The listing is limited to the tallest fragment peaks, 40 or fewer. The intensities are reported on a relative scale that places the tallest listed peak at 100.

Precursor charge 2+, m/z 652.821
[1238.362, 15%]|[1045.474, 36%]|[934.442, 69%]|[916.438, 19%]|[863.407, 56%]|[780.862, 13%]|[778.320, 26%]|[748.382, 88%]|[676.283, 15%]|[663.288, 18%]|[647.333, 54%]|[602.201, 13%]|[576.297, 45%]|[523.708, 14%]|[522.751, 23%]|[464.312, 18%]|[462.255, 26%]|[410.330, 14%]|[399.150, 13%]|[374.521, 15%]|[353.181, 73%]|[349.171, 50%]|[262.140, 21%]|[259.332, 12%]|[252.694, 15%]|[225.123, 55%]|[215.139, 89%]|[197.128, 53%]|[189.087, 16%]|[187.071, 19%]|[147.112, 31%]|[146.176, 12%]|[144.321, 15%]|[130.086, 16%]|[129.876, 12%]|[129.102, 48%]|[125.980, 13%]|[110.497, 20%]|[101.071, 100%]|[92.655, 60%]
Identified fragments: y(1) = 147.11; y(2) = 262.14; y(3) = 349.17; y(4) = 462.26; y(5) = 576.30; y(6) = 647.33; y(7) = 748.38; y(8) = 863.41; y(9) = 934.44; y(1)-H2O = 129.10; y(1)-NH3 = 130.09; y(9)-H2O = 916.44; y(10)-NH3 = 1045.47; y(10)-H2O++ = 522.75; b(2)-H2O = 225.12; b(3)-H2O = 353.18; a(2) = 215.14; int. AD = 187.07; Imm-Q = 101.07
Match: ELQADTANLSDK - 0.99
Monoisotopic mass: 1303.6256 Da | Intensity explained: 69% | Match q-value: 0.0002 | Source protein: N-alpha-acetyltransferase 15, NatA auxiliary subunit (NAA15, A0A671YSV6) | Location: 617-628 | Precursor neutral mass: 1303.627 Da

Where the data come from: Species of origin: Sparus aurata. Sample details: material: skin mucus; treatment: hypoxia. Proteins were cut into peptides with trypsin. Measured on Q Exactive.